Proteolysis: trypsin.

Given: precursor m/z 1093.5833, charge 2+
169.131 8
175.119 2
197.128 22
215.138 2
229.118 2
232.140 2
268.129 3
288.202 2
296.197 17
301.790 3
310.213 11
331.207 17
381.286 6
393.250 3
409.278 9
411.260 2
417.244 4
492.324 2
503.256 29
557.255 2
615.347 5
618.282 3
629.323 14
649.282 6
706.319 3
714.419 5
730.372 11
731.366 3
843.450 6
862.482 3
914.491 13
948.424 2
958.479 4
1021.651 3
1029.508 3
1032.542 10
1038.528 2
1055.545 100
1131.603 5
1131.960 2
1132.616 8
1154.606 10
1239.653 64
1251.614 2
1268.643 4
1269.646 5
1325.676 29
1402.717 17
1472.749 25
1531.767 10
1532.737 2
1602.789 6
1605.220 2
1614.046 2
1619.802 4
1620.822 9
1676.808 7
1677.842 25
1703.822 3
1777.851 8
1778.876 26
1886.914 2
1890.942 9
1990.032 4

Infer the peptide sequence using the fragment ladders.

With a charge of 2+, the precursor at m/z 1093.5833 amounts to 2185.152 Da as a neutral molecule.

Stepping through the y ions from the C-terminus, beginning from water plus a proton (19.018):
y1 175.119: +156.101 = R
y2 232.140: +57.021 = G
y3 331.207: +99.067 = V
y5 503.256: +172.049 = possibly D + G (order not shown)
y6 618.282: +115.026 = D
y7 731.366: +113.084 = L/I
y(n) 958.479: +227.113 = possibly L/I + N, or Q + V (order not shown)
y(n) 1055.545: +97.066 = P
y(n) 1154.606: +99.061 = V
y(n) 1268.643: +114.037 = N
y(n) 1325.676: +57.033 = G
y(n) 1472.749: +147.073 = F
y(n) 1619.802: +147.053 = F
y(n) 1676.808: +57.006 = G
y(n) 1890.942: +214.134 = possibly L/I + T (order not shown)
Whole peptide (MH+) minus the last y ion: 295.22 = a gap, left open

b series, reading in from the N-terminus, initial value a proton (1.007):
b2 197.128: +196.121 = possibly P + V (order not shown)
b3 296.197: +99.069 = V
b4 409.278: +113.081 = L/I
b(n) 714.419: +305.141 = a gap, left open
b(n) 1032.542: +318.123 = a gap, left open
b(n) 1131.603: +99.061 = V

The complement of y 1676.808 lies 101.08 from b 409.278: T

Sequence with mass gaps: (196.121 Da)VLTGFFGNVP(227.113 Da)LD(172.049 Da)VGR. Each L may be isoleucine.

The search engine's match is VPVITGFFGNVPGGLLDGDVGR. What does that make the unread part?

196.121: VP, 196.121 by calculation
227.113: GGL, 227.127 by calculation
172.049: GD, 172.048 by calculation
Total: 2185.153 Da calculated, 2185.152 Da from the precursor.

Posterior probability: 0.99
Fragment annotation:
169.131  a2
175.119  y1
197.128  b2
215.138  int. IT
229.118  int. LD
232.140  y2
296.197  b3
310.213  int. PVI
331.207  y3
381.286  a4
409.278  b4
411.260  int. PVIT
492.324  b5-H2O
503.256  y5
615.347  int. PVITGF
618.282  y6
714.419  b7
731.366  y7
958.479  y10
1032.542  b10
1038.528  y11-NH3
1055.545  y11
1131.603  b11
1154.606  y12
1251.614  y13-NH3
1268.643  y13
1269.646  y13 13C
1325.676  y14
1472.749  y15
1602.789  y16-NH3
1619.802  y16
1676.808  y17
1890.942  y19
1990.032  y20